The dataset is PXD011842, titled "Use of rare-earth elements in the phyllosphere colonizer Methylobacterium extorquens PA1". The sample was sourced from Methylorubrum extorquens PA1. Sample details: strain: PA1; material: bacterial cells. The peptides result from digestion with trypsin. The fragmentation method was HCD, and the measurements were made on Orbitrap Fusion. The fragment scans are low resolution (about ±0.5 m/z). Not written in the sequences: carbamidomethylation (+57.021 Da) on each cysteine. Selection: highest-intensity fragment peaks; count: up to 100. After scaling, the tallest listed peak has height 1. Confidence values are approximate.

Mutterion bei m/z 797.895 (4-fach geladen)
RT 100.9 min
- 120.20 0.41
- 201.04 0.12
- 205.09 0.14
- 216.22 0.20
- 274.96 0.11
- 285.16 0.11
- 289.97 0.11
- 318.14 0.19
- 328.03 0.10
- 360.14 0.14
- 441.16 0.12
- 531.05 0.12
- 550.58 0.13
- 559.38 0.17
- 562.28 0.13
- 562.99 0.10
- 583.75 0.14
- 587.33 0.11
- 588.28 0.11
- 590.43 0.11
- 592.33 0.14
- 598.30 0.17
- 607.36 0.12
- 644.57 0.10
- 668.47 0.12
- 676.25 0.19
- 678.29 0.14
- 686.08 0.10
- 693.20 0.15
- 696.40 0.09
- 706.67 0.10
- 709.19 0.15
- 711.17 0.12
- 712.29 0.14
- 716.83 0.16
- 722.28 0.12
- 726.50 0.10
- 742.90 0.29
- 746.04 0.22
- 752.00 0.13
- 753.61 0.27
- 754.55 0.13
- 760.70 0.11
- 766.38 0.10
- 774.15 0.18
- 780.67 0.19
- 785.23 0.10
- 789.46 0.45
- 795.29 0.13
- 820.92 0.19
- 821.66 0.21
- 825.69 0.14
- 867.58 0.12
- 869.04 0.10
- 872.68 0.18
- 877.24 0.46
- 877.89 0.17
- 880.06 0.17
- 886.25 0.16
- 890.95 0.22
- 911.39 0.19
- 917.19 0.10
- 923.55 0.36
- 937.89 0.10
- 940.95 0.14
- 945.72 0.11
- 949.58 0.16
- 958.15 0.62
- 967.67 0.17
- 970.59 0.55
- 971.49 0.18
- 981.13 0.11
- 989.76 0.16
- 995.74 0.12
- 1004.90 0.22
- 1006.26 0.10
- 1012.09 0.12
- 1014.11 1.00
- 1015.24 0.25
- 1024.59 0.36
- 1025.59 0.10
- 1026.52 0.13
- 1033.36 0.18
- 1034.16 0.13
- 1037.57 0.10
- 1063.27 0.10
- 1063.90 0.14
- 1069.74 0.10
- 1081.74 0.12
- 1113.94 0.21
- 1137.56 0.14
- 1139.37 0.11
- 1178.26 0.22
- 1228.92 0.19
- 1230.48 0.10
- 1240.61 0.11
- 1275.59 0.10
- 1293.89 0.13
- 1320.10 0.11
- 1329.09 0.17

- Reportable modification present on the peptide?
  Negative.

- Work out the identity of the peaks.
  y(5) = 562.28, y(6) = 693.20, y(8) = 911.39, y(9) = 1024.59, y(10) = 1137.56, y(15)++ = 877.24, y(18)++ = 1063.27, y(19)++ = 1113.94, y(20)++ = 1178.26, y(21)++ = 1228.92, b(2) = 205.09, b(3) = 318.14, b(18)++ = 1026.52, b(6)-NH3 = 587.33, y(17)+++ or y(6)-NH3 = 676.25, b(17)++ or y(25)+++ = 958.15, imm. F = 120.20, y(9) isotope = 1025.59

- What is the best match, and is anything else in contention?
  FGLSQAETETVSWLVEHHLLMSMTAQSR, secure

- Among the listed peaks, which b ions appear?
  b2, b3 and b18.

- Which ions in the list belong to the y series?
  y5, y6, y8, y9, y10, y15, y18, y19, y20 and y21.

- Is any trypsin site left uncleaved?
  Zero.

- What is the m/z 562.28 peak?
  Peak m/z 562.28 -> y(5): the last 5 residues (TAQSR), charge 1+.